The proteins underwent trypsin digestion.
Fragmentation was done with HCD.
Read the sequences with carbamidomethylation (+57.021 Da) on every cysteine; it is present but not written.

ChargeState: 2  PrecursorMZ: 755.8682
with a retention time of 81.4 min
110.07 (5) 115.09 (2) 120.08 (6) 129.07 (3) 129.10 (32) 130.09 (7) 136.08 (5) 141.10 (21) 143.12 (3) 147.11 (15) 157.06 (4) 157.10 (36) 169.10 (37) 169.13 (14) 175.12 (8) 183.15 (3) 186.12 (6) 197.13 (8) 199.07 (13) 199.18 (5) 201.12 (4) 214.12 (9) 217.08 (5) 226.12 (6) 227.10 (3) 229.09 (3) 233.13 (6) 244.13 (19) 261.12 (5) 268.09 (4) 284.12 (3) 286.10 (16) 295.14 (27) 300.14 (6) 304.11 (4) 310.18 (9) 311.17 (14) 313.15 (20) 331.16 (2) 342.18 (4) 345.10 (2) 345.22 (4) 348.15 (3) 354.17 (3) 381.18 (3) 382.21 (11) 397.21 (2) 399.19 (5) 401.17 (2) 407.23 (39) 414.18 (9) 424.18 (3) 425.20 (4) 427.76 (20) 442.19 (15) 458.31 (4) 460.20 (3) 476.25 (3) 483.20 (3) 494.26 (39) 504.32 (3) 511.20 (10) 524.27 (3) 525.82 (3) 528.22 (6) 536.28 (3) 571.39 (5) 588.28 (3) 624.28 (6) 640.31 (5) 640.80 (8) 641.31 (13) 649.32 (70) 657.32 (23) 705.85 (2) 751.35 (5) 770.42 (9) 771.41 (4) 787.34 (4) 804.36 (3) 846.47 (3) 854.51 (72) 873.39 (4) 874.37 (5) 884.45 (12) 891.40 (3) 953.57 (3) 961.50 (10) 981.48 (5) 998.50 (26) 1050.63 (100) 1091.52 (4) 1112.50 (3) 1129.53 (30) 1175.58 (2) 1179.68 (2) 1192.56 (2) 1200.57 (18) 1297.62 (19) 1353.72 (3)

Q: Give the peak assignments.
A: {"y1": 147.11, "y2": 310.18, "y3": 407.23, "y4": 494.26, "y5": 657.32, "y7": 884.45, "y8": 998.50, "y9": 1129.53, "y10": 1200.57, "y11": 1297.62, "y11++": 649.32, "y12++": 705.85, "b2": 214.12, "b3": 311.17, "b4": 382.21, "y1-H2O": 129.10, "y1-NH3": 130.09, "y4-H2O": 476.25, "y9-NH3": 1112.50, "y11-H2O++": 640.31, "y11-NH3++": 640.80, "a2": 186.12, "int. PAM": 300.14, "int. NNL": 342.18, "int. YSP": 348.15, "int. PAMN": 414.18, "int. PAMNN": 528.22, "int. PAMNNL": 641.31, "immonium Y": 136.08}

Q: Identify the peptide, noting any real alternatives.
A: [Carbamyl]-GLPAMNNLYSPYK - 90%

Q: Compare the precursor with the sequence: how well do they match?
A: The computed m/z is 755.8716; the error is therefore -4.5 ppm.

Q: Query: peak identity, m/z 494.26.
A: The peak at m/z 494.26 is assigned to y4, which represents the last 4 residues (SPYK), charge 1+.